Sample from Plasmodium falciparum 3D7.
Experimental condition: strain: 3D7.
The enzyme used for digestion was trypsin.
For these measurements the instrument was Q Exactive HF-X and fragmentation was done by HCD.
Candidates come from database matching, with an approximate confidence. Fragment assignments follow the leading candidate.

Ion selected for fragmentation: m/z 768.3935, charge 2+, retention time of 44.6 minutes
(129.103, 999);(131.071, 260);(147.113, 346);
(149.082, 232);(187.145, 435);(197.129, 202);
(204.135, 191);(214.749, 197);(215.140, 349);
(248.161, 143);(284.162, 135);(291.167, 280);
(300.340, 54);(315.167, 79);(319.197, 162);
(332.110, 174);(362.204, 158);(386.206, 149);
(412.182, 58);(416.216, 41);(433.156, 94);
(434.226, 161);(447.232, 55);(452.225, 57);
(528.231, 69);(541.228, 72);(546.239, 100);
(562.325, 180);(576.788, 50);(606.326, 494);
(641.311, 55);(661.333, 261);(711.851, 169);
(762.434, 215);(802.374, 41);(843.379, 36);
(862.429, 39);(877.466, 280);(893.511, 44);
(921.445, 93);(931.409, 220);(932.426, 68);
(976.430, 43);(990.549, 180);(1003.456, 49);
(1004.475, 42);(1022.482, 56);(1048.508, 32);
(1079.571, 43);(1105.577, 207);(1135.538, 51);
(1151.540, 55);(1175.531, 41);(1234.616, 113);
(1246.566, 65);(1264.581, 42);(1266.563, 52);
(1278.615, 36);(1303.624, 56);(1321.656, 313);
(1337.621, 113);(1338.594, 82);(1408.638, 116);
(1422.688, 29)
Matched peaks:
- 129.103: y1-H2O
- 147.113: y1
- 187.145: a2
- 197.129: b2-H2O
- 215.140: b2
- 248.161: y2
- 284.162: b3-H2O
- 315.167: internal-KDA
- 319.197: y3
- 332.110: internal-SED
- 416.216: y4-H2O
- 433.156: internal-TSED
- 434.226: y4
- 528.231: b5-H2O
- 546.239: b5
- 562.325: y5
- 641.311: b6-H2O
- 661.333: y12^2+
- 711.851: y13^2+
- 762.434: y7
- 843.379: b8-H2O
- 877.466: y8
- 990.549: y9
- 1105.577: y10
- 1234.616: y11
- 1303.624: y12-H2O
- 1321.656: y12
- 1422.688: y13
Rank 1: LTSEDLDSIKDATK
Posterior probability: 99%
PTMs: none; Calculated mass: 1534.7726 Da; Precursor error: -0.1 ppm; Bonds covered: 12 of 13; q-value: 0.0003; Taxon: Plasmodium falciparum; Neutral mass: 1534.772 Da; Order not shown by the fragments: S8-I9
Probable second peptide in the scan: KAADETWEPFASGK [z=2] - y2 204.135, y3 291.167, y4 362.204, b4 386.206, y6 606.326, b7 802.374, y8 921.445, y10 1151.540, y11 1266.563, y13 1408.638